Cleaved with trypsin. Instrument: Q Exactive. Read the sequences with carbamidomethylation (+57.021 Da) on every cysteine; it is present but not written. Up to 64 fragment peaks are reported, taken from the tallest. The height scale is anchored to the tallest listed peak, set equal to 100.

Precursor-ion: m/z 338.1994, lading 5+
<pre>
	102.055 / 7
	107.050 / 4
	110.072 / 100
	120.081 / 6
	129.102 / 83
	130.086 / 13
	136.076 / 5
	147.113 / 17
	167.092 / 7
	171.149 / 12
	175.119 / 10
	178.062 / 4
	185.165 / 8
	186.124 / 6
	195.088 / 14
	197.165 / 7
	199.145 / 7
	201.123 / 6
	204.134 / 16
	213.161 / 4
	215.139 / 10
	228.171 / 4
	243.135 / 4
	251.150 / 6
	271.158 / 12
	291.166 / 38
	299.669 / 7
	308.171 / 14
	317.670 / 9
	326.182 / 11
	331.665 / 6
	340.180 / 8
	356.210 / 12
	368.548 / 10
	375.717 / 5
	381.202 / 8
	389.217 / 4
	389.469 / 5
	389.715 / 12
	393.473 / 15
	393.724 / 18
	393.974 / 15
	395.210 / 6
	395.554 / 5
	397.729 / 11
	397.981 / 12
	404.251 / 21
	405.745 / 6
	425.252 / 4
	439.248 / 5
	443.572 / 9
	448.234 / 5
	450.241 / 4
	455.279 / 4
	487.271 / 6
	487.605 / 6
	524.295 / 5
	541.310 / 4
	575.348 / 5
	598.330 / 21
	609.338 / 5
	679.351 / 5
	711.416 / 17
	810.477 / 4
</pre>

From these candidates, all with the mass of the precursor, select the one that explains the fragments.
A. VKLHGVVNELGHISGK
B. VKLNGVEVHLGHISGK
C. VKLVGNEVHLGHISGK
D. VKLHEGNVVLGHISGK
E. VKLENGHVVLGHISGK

(E)
A count of matched b and y ions gives 12 for A, 12 for B, 12 for C, 17 for D and 19 for E.

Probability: 99%
Peak annotations:
110.072  imm(H)
129.102  y1-H2O
291.166  y3
598.330  y6
404.251  y4
711.416  y7
147.113  y1
204.134  y2
195.088  GH internal
308.171  LGH internal
130.086  y1-NH3
389.715  b7^2+
271.158  y5^2+
356.210  y7^2+
171.149  VV-CO internal
215.139  LE-CO internal
368.548  y11^3+
381.202  b7-NH3^2+
185.165  VL-CO internal
102.055  imm(E)
167.092  GH-CO internal
299.669  y6^2+
199.145  VV internal
405.745  y8^2+
201.123  IS internal
487.605  y14^3+ M+1
487.271  y14^3+
186.124  y2-H2O
251.150  HI internal
609.338  y12^2+
439.248  b8^2+
243.135  LE internal
810.477  y8
541.310  y5
455.279  y9^2+
228.171  b2
213.161  VL internal